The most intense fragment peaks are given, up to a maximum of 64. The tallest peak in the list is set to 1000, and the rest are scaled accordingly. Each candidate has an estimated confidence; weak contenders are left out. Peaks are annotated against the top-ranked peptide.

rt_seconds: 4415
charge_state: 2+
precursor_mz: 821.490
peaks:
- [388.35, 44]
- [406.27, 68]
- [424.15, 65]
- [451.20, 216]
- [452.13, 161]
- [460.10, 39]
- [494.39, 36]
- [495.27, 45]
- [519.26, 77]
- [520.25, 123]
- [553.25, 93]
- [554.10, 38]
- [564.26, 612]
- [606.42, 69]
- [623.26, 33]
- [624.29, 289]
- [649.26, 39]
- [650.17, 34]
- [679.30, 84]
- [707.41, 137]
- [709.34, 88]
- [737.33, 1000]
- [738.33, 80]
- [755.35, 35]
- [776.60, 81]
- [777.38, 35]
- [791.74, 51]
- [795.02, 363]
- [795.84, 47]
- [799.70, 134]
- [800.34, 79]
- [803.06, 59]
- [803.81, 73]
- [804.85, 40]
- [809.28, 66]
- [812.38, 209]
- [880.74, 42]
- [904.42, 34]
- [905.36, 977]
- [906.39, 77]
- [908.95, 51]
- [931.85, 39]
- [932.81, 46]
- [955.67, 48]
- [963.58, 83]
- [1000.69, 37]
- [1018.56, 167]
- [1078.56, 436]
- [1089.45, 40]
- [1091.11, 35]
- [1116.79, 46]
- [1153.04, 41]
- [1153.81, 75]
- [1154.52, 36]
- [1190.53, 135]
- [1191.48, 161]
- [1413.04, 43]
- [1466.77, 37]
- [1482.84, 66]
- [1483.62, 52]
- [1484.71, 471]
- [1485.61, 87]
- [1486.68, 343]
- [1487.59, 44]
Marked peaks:
- y1, 451.20
- y2, 564.26
- y3, 679.30
- y5, 905.36
- y6, 1018.56
- y7, 1089.45
- y8, 1190.53
- b1, 452.13
- b2, 553.25
- b3, 624.29
- b4, 737.33
- b6, 963.58
- b7, 1078.56
- b8, 1191.48
- a1, 424.15
- a4, 709.34
- prec-H2O++, 812.38
- b2 isotope, 554.10
- b4 isotope, 738.33
- y5 isotope, 906.39
Candidate: (tmtpro)-FTALPEDLK(tmtpro), very high, 99%
Modifications: a TMTpro tag on the N-terminus and a TMTpro tag on K9
Chemical formula: C64[13C]14H126N12[15N]4O21
Theoretical neutral mass: 1640.9635 Da
Intensity explained: 59%
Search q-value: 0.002
Taxon: Homo sapiens
Residues whose order the peaks leave open: P5-E6

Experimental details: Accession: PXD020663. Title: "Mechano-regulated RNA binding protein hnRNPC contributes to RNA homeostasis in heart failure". Source species: Homo sapiens. Peptides were generated by digestion with trypsin. Run on Orbitrap Fusion Lumos, fragmented with CID. Expect fragment mass errors of up to 0.5 m/z.